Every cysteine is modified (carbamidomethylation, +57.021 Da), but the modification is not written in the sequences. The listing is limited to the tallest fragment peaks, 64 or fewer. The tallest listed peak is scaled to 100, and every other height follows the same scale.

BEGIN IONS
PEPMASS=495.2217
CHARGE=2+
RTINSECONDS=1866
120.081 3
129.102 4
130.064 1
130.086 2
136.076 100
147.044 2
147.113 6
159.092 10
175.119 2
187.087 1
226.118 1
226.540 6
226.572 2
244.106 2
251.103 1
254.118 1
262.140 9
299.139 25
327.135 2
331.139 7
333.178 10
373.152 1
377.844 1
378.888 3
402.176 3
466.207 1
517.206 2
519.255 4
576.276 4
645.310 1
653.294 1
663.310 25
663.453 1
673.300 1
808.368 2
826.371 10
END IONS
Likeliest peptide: YYSGWADK
ID confidence: 0.99
Elemental formula: C47H60N10O14
Matched intensity: 88%
Cleavages seen: 7 of 7
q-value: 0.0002
Protein match: Aldehyde dehydrogenase domain-containing protein (FOMPIDRAFT_1131909, S8DX43)
Observed mass: 988.429 Da
Residues whose order the peaks leave open: none
Peak assignments:
y1: 147.113
y2: 262.140
y3: 333.178
y4: 519.255
y5: 576.276
y6: 663.310
y7: 826.371
b2: 327.135
y1-H2O: 129.102
y1-NH3: 130.086
y7-H2O: 808.368
a2: 299.139
internal-GW: 244.106
internal-YS: 251.103
internal-SGW: 331.139
internal-WAD: 373.152
internal-SGWA: 402.176
immonium Y: 136.076
immonium W: 159.092

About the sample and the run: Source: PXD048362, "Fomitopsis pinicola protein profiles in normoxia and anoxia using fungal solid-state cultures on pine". Sample source (organism): Fomitopsis pinicola. Peptides were produced with trypsin as the protease. Instrument: Orbitrap Exploris 480.